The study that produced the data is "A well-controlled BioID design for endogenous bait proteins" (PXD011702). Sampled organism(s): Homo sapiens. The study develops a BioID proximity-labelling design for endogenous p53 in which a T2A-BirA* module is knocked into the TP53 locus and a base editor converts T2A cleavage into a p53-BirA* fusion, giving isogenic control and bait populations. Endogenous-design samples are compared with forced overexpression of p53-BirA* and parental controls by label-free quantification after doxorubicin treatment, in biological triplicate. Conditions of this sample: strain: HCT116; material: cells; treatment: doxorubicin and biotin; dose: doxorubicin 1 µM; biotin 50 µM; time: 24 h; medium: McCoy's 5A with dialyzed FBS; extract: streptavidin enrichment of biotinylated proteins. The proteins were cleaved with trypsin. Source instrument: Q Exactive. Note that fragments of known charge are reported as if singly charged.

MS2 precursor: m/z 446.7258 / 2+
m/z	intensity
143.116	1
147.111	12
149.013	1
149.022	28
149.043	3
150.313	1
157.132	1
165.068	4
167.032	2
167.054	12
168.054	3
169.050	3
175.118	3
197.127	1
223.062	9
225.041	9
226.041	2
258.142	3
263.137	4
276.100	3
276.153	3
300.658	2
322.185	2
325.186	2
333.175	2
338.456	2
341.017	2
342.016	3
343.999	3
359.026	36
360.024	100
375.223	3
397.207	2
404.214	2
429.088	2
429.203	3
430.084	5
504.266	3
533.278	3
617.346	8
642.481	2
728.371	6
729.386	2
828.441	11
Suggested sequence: M(+15.99)QLEVEK
Confidence: 0.85
Alternative assignments: another sequence or form (confidence 0.15)
Theoretical neutral mass: 891.4372 Da
Precursor error: -0.1 ppm
Share of listed intensity explained: 14%
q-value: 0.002
Neutral mass: 891.437 Da
Interpreted peaks: 147.111 y1; 276.153 y2; 375.223 y3; 504.266 y4; 617.346 y5; 276.100 b2; 258.142 y2-H2O; 728.371 y6-NH3; 325.186 b3-CH4SO